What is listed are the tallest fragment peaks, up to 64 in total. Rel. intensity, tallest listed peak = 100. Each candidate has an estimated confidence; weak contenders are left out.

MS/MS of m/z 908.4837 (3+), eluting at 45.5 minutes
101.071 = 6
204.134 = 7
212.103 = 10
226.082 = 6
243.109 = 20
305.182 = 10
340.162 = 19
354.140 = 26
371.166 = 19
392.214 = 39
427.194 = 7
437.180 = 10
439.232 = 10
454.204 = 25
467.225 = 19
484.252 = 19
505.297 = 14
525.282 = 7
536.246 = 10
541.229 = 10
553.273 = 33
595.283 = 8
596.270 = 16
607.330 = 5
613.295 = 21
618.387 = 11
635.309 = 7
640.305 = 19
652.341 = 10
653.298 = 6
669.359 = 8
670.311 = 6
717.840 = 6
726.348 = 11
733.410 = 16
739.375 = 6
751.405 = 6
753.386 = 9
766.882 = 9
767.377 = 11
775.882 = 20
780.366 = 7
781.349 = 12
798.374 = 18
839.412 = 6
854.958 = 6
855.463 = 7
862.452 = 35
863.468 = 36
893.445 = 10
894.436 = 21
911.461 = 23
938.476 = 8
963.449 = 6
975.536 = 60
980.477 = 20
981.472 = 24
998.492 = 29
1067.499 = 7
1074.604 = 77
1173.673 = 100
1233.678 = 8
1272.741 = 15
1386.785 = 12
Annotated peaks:
a1: 101.071
y2: 204.134
internal PN: 212.103
b2-17: 226.082
b2: 243.109
y3: 305.182
internal PNQ: 340.162
b3-17: 354.140
b3: 371.166
y4: 392.214
internal SPNQ: 427.194
internal PNQN: 454.204
b4-17: 467.225
b4: 484.252
y5: 505.297
internal PNQNV: 553.273
b5-18: 595.283
b5-17: 596.270
b5: 613.295
y6: 618.387
internal PNQNVV: 652.341
b6: 670.311
y7: 733.410
b7-18: 780.366
b7-17: 781.349
b7: 798.374
y16-17^2: 854.958
y16-17^2+i: 855.463
y8: 862.452
y16^2: 863.468
b8-18: 893.445
b8-17: 894.436
b8: 911.461
y9: 975.536
b9-18: 980.477
b9-17: 981.472
b9: 998.492
y10: 1074.604
y11: 1173.673
y12: 1272.741
y13: 1386.785
Plausible peptides:
* QNQIEGQLSPNQNVVVIEDLISTGK (prob. 99%)
Mods: none | Molecular formula: C116H195N33O42 | Theoretical neutral mass: 2722.4137 Da | Intensity explained: 81% | Cleavages seen: 20 of 24 | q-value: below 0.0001 | Protein: Orotate phosphoribosyltransferase (pyrE, F0RAL1) | Residues: 109-133 | Precursor neutral mass: 2722.429 Da | Residues whose order the peaks leave open: Q1-N2, P10-Q12, G24-K25

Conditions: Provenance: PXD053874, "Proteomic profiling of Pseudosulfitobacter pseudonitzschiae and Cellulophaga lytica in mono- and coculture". Species in the dataset: Cellulophaga lytica and Pseudosulfitobacter pseudonitzschiae. The sample: material: cells from agar colonies; medium: RMAR agar (1.2% agar). Protease used: trypsin. Acquisition details: instrument Orbitrap Exploris 480, fragmentation HCD.